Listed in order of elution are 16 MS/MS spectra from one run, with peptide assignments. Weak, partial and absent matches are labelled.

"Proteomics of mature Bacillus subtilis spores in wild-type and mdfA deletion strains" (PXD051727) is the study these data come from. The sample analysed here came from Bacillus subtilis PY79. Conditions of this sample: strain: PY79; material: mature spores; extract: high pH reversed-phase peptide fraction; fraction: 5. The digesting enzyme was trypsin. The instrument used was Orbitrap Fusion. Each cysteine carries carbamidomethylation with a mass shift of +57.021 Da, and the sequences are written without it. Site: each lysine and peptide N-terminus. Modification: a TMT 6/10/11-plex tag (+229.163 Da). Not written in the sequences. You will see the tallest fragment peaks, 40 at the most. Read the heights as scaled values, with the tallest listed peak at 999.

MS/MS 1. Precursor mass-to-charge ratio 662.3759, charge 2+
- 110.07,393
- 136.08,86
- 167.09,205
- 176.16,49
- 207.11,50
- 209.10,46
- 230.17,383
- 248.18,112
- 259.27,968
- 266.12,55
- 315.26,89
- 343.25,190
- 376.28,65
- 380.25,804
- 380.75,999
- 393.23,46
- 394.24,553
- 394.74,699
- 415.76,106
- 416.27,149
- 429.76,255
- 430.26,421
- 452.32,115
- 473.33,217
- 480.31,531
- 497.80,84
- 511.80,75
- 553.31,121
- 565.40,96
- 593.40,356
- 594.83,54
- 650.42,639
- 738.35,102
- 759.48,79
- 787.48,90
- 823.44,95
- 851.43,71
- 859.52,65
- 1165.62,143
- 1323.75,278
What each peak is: cleaved tag 230.17 | precursor 1323.75 | y2 473.33 | b4 738.35 | a5 823.44 | immonium Y 136.08 | b5 851.43 | y1 376.28 | b1 393.23
Match: YQCGLPK (65%)

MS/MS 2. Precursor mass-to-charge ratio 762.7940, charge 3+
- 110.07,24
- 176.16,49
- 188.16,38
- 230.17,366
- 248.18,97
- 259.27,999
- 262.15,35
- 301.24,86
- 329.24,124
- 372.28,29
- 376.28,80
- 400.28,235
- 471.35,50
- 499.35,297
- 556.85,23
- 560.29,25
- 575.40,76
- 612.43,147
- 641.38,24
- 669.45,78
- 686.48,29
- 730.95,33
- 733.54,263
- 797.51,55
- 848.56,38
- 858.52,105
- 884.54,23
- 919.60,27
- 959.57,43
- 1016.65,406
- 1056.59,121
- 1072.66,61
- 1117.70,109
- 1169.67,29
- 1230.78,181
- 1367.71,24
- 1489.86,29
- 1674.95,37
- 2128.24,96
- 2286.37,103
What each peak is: y5 1016.65 | cleaved tag 230.17 | b3 499.35 | y2 733.54 | b2 400.28 | y7 1230.78 | b4 612.43 | b1 329.24 | b9 1056.59 | y6 1117.70 | precursor 2286.37 | a1 301.24 | y1 376.28 | b5 669.45 | b6 797.51 | a3 471.35 | y3 848.56 | y12 1674.95 | a2 372.28 | b10 1169.67 | y10 1489.86 | y4 919.60 | internal-PADK 641.38 | b7 884.54
Match: VAVIGQSGN[Deamidated]LTPADKK (99%)
Elemental formula: C93[13C]12H179N22[15N]3O30
Matched intensity: 63%
Bonds covered: 14 of 15
Residues whose order the peaks leave open: G8-N9

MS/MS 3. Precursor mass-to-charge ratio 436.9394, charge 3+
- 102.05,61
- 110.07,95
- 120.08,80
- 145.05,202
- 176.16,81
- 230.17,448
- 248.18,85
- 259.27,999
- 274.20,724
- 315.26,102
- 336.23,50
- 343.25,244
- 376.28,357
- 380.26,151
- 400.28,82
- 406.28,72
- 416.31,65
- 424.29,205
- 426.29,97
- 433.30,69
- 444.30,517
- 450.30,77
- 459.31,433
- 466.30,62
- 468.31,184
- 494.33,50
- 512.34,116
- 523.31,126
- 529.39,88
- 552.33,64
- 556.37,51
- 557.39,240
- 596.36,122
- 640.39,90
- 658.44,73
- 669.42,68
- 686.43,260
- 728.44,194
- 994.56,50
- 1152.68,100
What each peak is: b2 444.30 | cleaved tag 230.17 | y2-64 459.31 | y1 376.28 | b4 686.43 | b1 343.25 | b3 557.39 | y2 523.31 | a1 315.26 | b2-18 426.29 | a3 529.39 | a4 658.44 | a2 416.31 | immonium E 102.05
Match: LTIEVM[Oxidation]K at M+1 (70%) / ITIEVM[Oxidation]K at M+1 (30%)
Mass alone cannot separate the I and L versions.

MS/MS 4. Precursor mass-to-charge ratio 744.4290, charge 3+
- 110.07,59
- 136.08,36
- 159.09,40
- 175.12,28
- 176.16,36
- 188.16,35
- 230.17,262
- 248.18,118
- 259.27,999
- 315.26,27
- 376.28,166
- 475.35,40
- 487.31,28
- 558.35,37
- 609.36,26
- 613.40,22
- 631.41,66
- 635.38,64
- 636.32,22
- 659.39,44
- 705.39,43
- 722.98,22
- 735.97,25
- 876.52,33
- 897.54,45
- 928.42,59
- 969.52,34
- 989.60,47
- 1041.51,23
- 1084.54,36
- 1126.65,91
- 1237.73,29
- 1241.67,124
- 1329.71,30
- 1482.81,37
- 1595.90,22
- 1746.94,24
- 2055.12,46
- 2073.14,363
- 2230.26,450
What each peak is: precursor 2230.26 | cleaved tag 230.17 | y1 376.28 | b10 1241.67 | b9 1126.65 | y3 635.38 | y7 989.60 | b7-17 897.54 | b5 659.39 | y2 475.35 | b13 1482.81 | b4 558.35 | y6 876.52 | b3 487.31 | b14 1595.90
Match: GSLATVRPDDLGAICVK at M+1 (99%)
Elemental formula: C91[13C]8H170N24[15N]2O29S
Matched intensity: 40%
Bonds covered: 10 of 16
Residues whose order the peaks leave open: G1-L3, V6-D9, G12-A13

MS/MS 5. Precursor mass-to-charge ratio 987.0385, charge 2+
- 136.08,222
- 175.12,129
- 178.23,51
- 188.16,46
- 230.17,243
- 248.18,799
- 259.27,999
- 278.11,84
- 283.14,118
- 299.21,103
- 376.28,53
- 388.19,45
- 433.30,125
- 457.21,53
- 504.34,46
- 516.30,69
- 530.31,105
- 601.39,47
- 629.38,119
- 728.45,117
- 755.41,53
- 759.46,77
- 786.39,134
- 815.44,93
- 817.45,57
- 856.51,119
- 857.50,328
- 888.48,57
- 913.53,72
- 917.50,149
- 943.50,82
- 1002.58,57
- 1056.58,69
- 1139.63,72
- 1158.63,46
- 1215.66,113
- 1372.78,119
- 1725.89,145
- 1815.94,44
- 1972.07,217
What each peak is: cleaved tag 230.17 | immonium Y 136.08 | b6 917.50 | y1 175.12 | b9 1215.66 | y4 530.31 | y7 815.44 | y8 943.50 | y9 1056.58 | b8 1158.63
Match: QLYN[Ammonia-loss]VSIQGVEQNLR (20%) / Q[Ammonia-loss]LYNVSIQGVEQNLR (20%)
These differ only in where the modification sits.

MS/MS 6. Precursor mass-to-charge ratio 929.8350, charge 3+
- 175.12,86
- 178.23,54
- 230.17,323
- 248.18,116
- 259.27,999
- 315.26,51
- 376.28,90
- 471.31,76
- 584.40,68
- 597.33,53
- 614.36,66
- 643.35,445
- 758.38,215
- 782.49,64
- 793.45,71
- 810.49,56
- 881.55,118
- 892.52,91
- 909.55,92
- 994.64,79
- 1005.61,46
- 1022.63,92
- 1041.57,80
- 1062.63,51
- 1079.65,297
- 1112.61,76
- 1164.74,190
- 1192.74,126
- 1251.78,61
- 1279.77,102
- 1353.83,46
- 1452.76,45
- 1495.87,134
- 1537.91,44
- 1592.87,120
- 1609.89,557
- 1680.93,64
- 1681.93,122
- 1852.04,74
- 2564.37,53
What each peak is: b13 1609.89 | y6-64 643.35 | cleaved tag 230.17 | b8 1079.65 | y7-64 758.38 | a9 1164.74 | b9 1192.74 | b14 M+1 1681.93 | b13-17 1592.87 | a6 881.55 | b10 1279.77 | b6 909.55 | b7 1022.63 | b6-17 892.52 | y1 175.12 | y10-64 1041.57 | a7 994.64 | y11-64 1112.61 | b5-17 793.45 | b3 614.36 | a5 782.49 | b14 1680.93 | a10 1251.78 | b5 810.49 | b3-17 597.33 | b8-17 1062.63 | b7-17 1005.61
Match: NNRPVVLGISTNDALGLN[Deamidated]GTNLM[Oxidation]R at M+2 (65%) / NNRPVVLGISTNDALGLNGTN[Deamidated]LM[Oxidation]R at M+2 (15%) / NNRPVVLGISTNDALGLNGTNLM[Oxidation]R at M+3 (5%)
The extra dalton could be deamidation or an isotope peak.

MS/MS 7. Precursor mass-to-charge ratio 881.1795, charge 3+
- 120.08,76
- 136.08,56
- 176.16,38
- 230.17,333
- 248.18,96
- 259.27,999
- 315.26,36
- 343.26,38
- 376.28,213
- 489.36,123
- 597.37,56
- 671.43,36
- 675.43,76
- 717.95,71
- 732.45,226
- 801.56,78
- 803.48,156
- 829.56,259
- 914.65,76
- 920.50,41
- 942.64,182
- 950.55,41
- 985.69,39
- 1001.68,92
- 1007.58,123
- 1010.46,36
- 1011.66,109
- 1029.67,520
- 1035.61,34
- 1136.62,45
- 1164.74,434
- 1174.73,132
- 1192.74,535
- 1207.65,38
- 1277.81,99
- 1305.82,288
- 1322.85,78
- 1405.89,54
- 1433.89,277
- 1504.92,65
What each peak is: b6 1192.74 | b5 1029.67 | a6 1164.74 | cleaved tag 230.17 | b7 1305.82 | b8 1433.89 | b3 829.56 | y5 732.45 | y1 376.28 | b4 942.64 | y6 803.48 | b6-18 1174.73 | y8 1007.58 | y2 489.36 | b5-18 1011.66 | a5 1001.68 | a3 801.56 | y4 675.43 | a4 914.65 | immonium F 120.08 | b9 1504.92 | immonium Y 136.08 | a8 1405.89 | y9 1136.62 | y7 950.55 | y10 1207.65 | b1 343.26 | a1 315.26
Match: LKEISYIQAEGFAGGELK at M+1 (99%)
Elemental formula: C113[13C]12H201N24[15N]3O34
Matched intensity: 74%
Bonds covered: 15 of 17
Residues whose order the peaks leave open: K2-E3, G15-E16

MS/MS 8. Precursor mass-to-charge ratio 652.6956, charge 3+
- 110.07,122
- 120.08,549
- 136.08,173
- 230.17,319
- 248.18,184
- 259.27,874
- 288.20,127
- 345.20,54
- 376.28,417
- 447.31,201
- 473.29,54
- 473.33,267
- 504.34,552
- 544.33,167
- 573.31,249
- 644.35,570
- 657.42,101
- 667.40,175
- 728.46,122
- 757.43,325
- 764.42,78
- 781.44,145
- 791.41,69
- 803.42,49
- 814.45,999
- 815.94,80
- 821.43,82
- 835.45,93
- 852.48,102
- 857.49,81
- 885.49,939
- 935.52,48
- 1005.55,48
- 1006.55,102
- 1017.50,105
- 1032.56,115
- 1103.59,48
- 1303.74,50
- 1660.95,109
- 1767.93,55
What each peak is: b6 814.45 | b7 885.49 | b4 644.35 | y3 504.34 | immonium F 120.08 | y1 376.28 | b5 757.43 | cleaved tag 230.17 | b3 573.31 | y2 447.31 | y4 667.40 | immonium Y 136.08 | y5 781.44 | b8 1032.56 | y6 852.48 | y6-17 835.45 | a7 857.49 | y5-17 764.42 | b1 345.20 | b9 1103.59
Match: DIDALGAFAANYGAK at M+1 (99%)
Elemental formula: C83[13C]8H141N19[15N]2O26
Matched intensity: 69%
Bonds covered: 13 of 14
Residues whose order the peaks leave open: I2-D3

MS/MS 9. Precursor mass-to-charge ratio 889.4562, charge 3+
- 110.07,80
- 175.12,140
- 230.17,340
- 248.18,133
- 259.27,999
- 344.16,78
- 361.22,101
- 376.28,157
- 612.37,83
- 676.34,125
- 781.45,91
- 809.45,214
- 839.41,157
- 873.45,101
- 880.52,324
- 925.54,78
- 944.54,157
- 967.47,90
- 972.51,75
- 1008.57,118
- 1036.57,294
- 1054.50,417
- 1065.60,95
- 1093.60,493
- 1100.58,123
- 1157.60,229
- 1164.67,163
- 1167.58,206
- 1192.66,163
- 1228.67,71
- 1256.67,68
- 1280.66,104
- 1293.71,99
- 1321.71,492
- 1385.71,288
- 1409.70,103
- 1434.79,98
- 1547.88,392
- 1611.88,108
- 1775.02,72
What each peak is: b8-64 1093.60 | b10-64 1321.71 | y8 1054.50 | b12-64 1547.88 | cleaved tag 230.17 | b7-64 1036.57 | b10 1385.71 | b8 1157.60 | b5-64 809.45 | y9 1167.58 | b9-64 1192.66 | y6 839.41 | y1 175.12 | y5 676.34 | b7 1100.58 | b12 1611.88 | y10 1280.66 | y11 1409.70 | b5 873.45 | y3 361.22 | b11-64 1434.79 | y7 967.47 | b3 612.37 | b6 972.51 | a9 1228.67 | b9 1256.67
Match: RPEM[Oxidation]NVQGVELLSQYWESVR at M+1 (99%)
Elemental formula: C114[13C]4H186N31[15N]O36S
Matched intensity: 66%
Bonds covered: 14 of 19
Residues whose order the peaks leave open: R1-E3, M4-N5, W16-E17, S18-V19

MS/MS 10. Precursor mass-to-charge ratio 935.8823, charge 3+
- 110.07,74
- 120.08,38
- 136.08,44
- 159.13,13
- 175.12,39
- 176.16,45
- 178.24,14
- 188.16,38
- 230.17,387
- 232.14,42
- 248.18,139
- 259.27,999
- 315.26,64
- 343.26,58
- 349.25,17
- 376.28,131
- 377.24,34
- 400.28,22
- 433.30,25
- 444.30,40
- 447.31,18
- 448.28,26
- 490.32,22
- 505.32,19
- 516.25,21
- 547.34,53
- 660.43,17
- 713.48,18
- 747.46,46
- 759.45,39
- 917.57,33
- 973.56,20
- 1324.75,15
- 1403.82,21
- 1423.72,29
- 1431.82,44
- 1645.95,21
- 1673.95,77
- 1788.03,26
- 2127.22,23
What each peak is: cleaved tag 230.17 | y1 376.28 | b11 1673.95 | a1 315.26 | b1 343.26 | y4 547.34 | y6 747.46 | b9 1431.82 | b2 444.30 | b5 759.45 | y8 917.57 | y2 433.30 | b16-18 2127.22 | y3 490.32 | a9 1403.82 | a11 1645.95 | y5 660.43
Match: ITISDEKGELELTGISIGGGK at M+1 (99%)
Elemental formula: C115[13C]12H217N26[15N]3O40
Matched intensity: 39%
Bonds covered: 12 of 20
Residues whose order the peaks leave open: I3-D5, E6-E9, L10-E11, L12-T13, G14-I15

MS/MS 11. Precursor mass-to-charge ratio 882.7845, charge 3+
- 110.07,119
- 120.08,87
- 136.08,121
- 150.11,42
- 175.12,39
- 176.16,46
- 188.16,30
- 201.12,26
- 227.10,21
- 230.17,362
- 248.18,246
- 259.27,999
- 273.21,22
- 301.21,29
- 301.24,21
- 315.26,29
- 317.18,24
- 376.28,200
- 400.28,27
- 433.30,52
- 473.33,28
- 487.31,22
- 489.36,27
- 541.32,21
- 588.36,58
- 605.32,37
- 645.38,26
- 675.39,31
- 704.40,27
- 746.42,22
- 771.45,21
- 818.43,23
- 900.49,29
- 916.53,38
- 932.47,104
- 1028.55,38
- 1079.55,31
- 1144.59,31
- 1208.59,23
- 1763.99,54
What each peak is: cleaved tag 230.17 | y1 376.28 | immonium Y 136.08 | b6 932.47 | immonium F 120.08 | y3 588.36 | y7 916.53 | b3 605.32 | b8-64 1144.59 | y4 675.39 | b7 1079.55 | b4 704.40 | b5 818.43 | b8 1208.59 | y5 746.42 | b3-64 541.32
Match: M[Oxidation]LDVNNFEYMNIGLASPDK at M+1 (98%)
Elemental formula: C111[13C]8H187N25[15N]2O36S2
Matched intensity: 38%
Bonds covered: 11 of 18
Residues whose order the peaks leave open: M1-D3, Y9-I12, G13-L14, P17-D18

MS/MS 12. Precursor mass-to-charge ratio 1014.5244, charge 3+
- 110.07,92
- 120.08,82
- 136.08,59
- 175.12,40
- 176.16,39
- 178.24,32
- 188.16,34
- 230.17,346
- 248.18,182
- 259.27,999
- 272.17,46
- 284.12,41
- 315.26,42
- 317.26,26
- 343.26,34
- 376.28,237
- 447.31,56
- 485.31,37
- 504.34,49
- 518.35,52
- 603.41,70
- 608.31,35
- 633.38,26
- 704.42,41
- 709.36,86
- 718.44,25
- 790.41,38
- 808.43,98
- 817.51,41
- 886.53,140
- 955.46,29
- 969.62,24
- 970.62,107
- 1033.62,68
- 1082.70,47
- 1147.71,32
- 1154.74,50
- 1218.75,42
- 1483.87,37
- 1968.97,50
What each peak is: cleaved tag 230.17 | y1 376.28 | y6 886.53 | b5 808.43 | b4 709.36 | immonium F 120.08 | y3 603.41 | b15 1968.97 | y2 504.34 | internal-PAD 284.12 | b5-18 790.41 | b3 608.31 | b6 955.46 | y4 718.44
Match: CAFTVM[Oxidation]TDSLLDQLQNAPADVQK at M+2 (85%)
Elemental formula: C125[13C]8H217N31[15N]2O43S2
Matched intensity: 37%
Bonds covered: 10 of 22
Residues whose order the peaks leave open: C1-F3, T7-Q15, N16-A17, P18-A19

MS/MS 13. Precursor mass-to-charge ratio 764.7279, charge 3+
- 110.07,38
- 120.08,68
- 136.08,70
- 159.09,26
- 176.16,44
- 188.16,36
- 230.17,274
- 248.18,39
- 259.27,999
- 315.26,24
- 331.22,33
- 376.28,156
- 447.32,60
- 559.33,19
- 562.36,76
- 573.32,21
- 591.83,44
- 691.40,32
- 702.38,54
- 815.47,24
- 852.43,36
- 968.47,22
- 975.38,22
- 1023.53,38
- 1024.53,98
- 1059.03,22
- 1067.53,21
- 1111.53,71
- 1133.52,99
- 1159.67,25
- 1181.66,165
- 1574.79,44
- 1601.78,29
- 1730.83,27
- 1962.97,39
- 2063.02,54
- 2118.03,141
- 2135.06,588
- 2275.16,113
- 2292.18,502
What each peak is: precursor 2292.18 | cleaved tag 230.17 | y1 376.28 | b7 1133.52 | y2 562.36 | immonium F 120.08 | b1 331.22 | y3 691.40 | b11 1601.78 | b12 1730.83 | immonium W 159.09 | y7 1159.67 | b3 573.32
Match: TNQEFFDILNQEWK with a sodium ion in place of a proton (+21.982 Da); the site is not settled (75%)

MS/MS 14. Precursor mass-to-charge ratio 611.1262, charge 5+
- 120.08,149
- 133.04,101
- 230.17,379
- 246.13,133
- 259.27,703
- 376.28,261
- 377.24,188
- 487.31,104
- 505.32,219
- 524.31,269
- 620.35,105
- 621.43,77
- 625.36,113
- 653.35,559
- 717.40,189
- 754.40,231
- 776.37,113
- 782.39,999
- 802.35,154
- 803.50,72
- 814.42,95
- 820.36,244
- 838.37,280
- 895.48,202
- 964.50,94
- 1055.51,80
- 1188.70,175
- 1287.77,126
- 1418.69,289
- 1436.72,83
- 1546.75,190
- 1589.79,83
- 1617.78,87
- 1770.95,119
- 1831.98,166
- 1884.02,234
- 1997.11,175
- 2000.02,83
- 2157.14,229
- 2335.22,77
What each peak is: b4 782.39 | b3 653.35 | cleaved tag 230.17 | b9 1418.69 | b2 524.31 | y1 376.28 | y12 1884.02 | a4 754.40 | y14 2157.14 | y2 505.32 | b5 895.48 | b10 1546.75 | y4 717.40 | b1 377.24 | y13 1997.11 | y6 1188.70 | immonium F 120.08 | y7 1287.77 | y11 1770.95 | a3 625.36 | y3 620.35 | y2-18 487.31 | immonium C(cam) 133.04 | y5-17 814.42 | b11 1617.78 | a11 1589.79 | b6 1055.51 | b15 2335.22
Match: FFEEICLLDQAFVKNPDEK plus a sodium ion in place of a proton (+21.982 Da), site not determined (90%)

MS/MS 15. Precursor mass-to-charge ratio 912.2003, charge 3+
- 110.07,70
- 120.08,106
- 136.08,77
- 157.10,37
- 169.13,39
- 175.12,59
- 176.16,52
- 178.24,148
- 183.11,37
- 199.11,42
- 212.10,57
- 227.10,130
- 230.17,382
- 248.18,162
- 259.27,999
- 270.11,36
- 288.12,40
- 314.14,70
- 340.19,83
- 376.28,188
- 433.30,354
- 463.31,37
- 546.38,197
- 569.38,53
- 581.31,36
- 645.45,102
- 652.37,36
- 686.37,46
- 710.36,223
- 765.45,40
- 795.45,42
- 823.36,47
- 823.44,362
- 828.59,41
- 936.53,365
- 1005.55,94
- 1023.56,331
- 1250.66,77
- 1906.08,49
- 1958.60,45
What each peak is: cleaved tag 230.17 | b6 936.53 | b5 823.44 | y2 433.30 | b7 1023.56 | b4 710.36 | y3 546.38 | y1 376.28 | internal-PE 227.10 | y4 645.45 | b7-18 1005.55 | internal-PEL 340.19 | immonium Y 136.08 | internal-SPE 314.14 | a5 795.45 | internal-PE-28 199.11 | internal-TAD 288.12 | internal-VG 157.10 | b3 581.31 | internal-TAD-18 270.11
Match: STYEIISPELVGVTADALVLGK at M+1 (90%)
Elemental formula: C119[13C]8H211N25[15N]2O38
Matched intensity: 59%
Bonds covered: 9 of 21
Residues whose order the peaks leave open: S1-Y3, P8-L18

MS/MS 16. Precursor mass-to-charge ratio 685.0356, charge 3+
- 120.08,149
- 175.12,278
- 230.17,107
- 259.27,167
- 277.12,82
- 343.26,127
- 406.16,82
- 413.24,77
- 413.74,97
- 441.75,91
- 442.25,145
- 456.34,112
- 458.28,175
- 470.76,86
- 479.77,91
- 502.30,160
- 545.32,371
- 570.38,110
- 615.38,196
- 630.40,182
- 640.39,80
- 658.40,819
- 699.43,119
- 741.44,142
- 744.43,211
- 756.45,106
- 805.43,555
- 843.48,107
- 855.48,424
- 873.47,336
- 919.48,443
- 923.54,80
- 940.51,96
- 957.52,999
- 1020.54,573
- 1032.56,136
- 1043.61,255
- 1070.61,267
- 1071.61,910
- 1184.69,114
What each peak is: b4 658.40 | y8 1020.54 | b5 805.43 | b6 919.48 | b6-64 855.48 | b3 545.32 | y7 873.47 | y1 175.12 | y6 744.43 | y5 615.38 | a4 630.40 | b2 458.28 | y4 502.30 | immonium F 120.08 | b5-64 741.44 | b7 1032.56 | b1 343.26 | cleaved tag 230.17 | internal-FE 277.12 | internal-FEE 406.16 | b4-18 640.39
Match: LDSLM[Oxidation]NLFEELVIDR at M+1 (99%)
Elemental formula: C88[13C]4H151N20[15N]O29S
Matched intensity: 58%
Bonds covered: 12 of 14
Residues whose order the peaks leave open: V12-D14